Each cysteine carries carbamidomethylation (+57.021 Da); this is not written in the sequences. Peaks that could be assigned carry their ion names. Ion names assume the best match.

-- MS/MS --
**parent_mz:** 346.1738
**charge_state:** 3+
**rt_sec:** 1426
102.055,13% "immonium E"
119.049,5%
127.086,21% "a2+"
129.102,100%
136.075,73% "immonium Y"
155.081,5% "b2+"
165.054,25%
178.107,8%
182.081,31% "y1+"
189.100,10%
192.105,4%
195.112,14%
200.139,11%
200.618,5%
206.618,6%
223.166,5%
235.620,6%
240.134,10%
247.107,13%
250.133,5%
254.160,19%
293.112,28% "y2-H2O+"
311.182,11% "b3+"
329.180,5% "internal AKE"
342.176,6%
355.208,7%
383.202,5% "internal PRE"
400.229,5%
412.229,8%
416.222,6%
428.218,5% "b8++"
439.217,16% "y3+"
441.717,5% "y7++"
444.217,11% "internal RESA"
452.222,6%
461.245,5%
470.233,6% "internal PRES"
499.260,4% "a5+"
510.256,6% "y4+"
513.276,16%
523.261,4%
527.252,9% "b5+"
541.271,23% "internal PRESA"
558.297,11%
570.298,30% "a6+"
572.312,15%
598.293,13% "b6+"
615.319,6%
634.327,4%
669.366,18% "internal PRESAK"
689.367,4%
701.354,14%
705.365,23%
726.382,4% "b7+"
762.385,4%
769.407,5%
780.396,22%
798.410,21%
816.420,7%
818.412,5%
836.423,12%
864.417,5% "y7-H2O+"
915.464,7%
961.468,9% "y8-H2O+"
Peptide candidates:
1. GPRESAKEY: 99%
Molecular formula: C44H69N13O16; Monoisotopic mass: 1035.4985 Da; Matched intensity: 43%; Cleavages seen: 6 of 8; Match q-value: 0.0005; Protein: Prolyl 3-hydroxylase 1 (P3H1, Q32P28); Residues: 357-365

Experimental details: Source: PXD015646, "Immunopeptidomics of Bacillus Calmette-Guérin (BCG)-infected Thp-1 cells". Recorded for this sample: organism: Homo sapiens infected with Mycobacterium bovis BCG; strain: THP-1; material: macrophage-like cells (PMA-differentiated); treatment: infection with BCG-GFP; extract: HLA class I-bound peptides (W6/32 immunoprecipitation); fraction: pooled odd HPLC fractions. Take into account that no protease digestion was applied to these peptides. What were the spectra measured on? Orbitrap Fusion Lumos.